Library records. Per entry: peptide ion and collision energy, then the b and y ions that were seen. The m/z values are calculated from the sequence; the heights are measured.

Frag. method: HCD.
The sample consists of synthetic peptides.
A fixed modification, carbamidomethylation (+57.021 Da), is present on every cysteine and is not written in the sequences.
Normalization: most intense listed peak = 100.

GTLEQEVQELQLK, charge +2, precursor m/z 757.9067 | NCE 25
147.113	32	y1
159.076	9	b2
260.197	57	y2
272.160	20	b3
379.724	2	y6^2
388.255	65	y3
401.203	47	b4
429.258	2	y7^2
501.340	46	y4
529.262	21	b5
557.809	19	y9^2
622.330	14	y10^2
630.382	57	y5
658.304	29	b6
678.872	28	y11^2
729.396	5	y12^2
757.373	26	b7
758.441	100	y6
857.509	77	y7
885.431	8	b8
986.552	75	y8
1014.474	9	b9
1114.610	72	y9
1127.558	10	b10
1243.653	34	y10
1255.616	8	b11
1356.737	4	y11
1368.701	6	b12

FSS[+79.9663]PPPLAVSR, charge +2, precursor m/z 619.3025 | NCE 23
175.119	7	y1
235.108	14	b2
262.151	9	y2
361.219	8	y3
370.227	12	y7^2
402.106	57	b3
418.753	92	y8^2
432.257	12	y4
502.252	19	y9^2
545.768	3	y10^2
642.393	43	y6
739.446	29	y7
836.499	100	y8
976.454	3	b9
1003.497	8	y9

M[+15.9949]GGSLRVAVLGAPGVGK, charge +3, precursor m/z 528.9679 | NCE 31
147.113	10	y1
204.134	33	y2
205.064	12	b2
229.142	14	y5^2
262.086	2	b3
264.661	2	y6^2
303.203	7	y3
309.655	7	b6^2
349.118	1	b4
349.713	8	y8^2
359.189	14	b7^2
360.224	6	y4
394.708	39	b8^2
444.242	13	b9^2
457.277	100	y5
500.784	3	b10^2
528.314	13	y6
529.295	15	b11^2
562.351	3	y12^2
564.813	1	b12^2
585.336	84	y7
618.303	3	b6
618.893	6	y13^2
662.409	10	y14^2
690.920	20	y15^2
698.420	38	y8
717.371	4	b7
719.430	37	y16^2
788.408	20	b8
797.488	9	y9
868.525	5	y10
887.477	26	b9
1000.561	2	b10
1057.582	2	b11
1128.619	3	b12

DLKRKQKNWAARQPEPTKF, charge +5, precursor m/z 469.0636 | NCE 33
166.086	64	y1
229.118	5	b2
246.644	19	y4^2
257.161	2	b4^2
294.181	43	y2
321.208	2	b5^2
337.873	4	b8^3
359.692	2	y6^2
385.238	19	b6^2
395.229	17	y3
399.900	13	b9^3
423.579	22	b10^3
447.258	4	b11^3
449.285	19	b7^2
492.282	73	y4
499.292	34	b12^3
501.772	5	y8^2
506.307	14	b8^2
513.314	2	b4
537.291	44	y9^2
541.978	100	b13^3
572.809	20	y10^2
574.329	7	b14^3
599.346	8	b9^2
617.343	40	b15^3
634.865	5	b10^2
649.694	5	b16^3
665.849	3	y11^2
670.383	1	b11^2
683.376	5	b17^3
718.377	1	y6
748.434	3	b12^2
769.468	2	b6
812.463	4	b13^2
925.511	6	b15^2

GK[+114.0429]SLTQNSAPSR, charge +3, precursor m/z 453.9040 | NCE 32
175.119	14	y1
180.106	13	y3^2
215.624	2	y4^2
262.151	6	y2
300.167	10	b2
301.169	3	b5^2
316.162	2	y6^2
359.204	100	y3
380.191	1	y7^2
387.199	7	b3
430.241	42	y4
465.736	1	b8^2
500.283	8	b4
517.273	44	y5
601.330	9	b5
631.316	51	y6
729.389	8	b6
759.374	5	y7
860.422	3	y8

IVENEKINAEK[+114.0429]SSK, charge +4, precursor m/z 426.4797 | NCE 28
147.113	19	y1
213.160	56	b2
234.145	28	y2
282.161	6	y4^2
321.177	64	y3
342.202	4	b3
346.682	3	y5^2
382.201	8	y6^2
439.222	5	y7^2
454.572	2	y11^3
456.245	2	b4
470.759	6	b8^2
495.764	4	y8^2
497.586	4	y12^3
519.602	2	b13^3
530.609	25	y13^3
559.812	23	y9^2
563.315	77	y4
570.798	2	b10^2
585.288	5	b5
624.333	34	y10^2
681.355	100	y11^2
692.357	27	y5
713.383	6	b6
745.876	66	y12^2
763.394	25	y6
826.467	2	b7
877.437	21	y7
940.510	2	b8
990.521	12	y8
1118.616	2	y9

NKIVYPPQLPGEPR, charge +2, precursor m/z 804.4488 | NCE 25
243.145	19	b2
272.172	10	y2
356.229	24	b3
455.298	24	b4
495.772	5	y9^2
555.289	10	y5
618.361	52	b5
796.431	5	y7
893.484	5	y8
990.537	100	y9
1153.600	38	y10
1252.668	38	y11
1365.753	14	y12

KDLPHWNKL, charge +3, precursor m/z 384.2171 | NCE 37
132.102	100	y1
244.129	50	b2
260.197	100	y2
349.193	50	y5^2
357.213	89	b3
374.240	39	y3
389.206	33	b6^2
397.719	28	y6^2
454.266	11	b4
560.319	39	y4
591.325	28	b5
697.378	33	y5
777.404	11	b6
794.431	22	y6

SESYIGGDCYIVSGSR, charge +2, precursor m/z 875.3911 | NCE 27
175.119	1	y1
217.082	11	b2
304.114	14	b3
319.172	6	y3
406.204	18	y4
467.177	13	b4
505.273	15	y5
580.261	6	b5
618.357	5	y6
637.283	1	b6
642.306	8	y12^2
723.838	4	y13^2
767.354	2	y14^2
781.420	4	y7
941.451	8	y8
1056.478	5	y9
1113.499	19	y10
1170.521	100	y11
1245.509	1	b11
1283.605	24	y12
1446.668	3	y13
1533.700	3	y14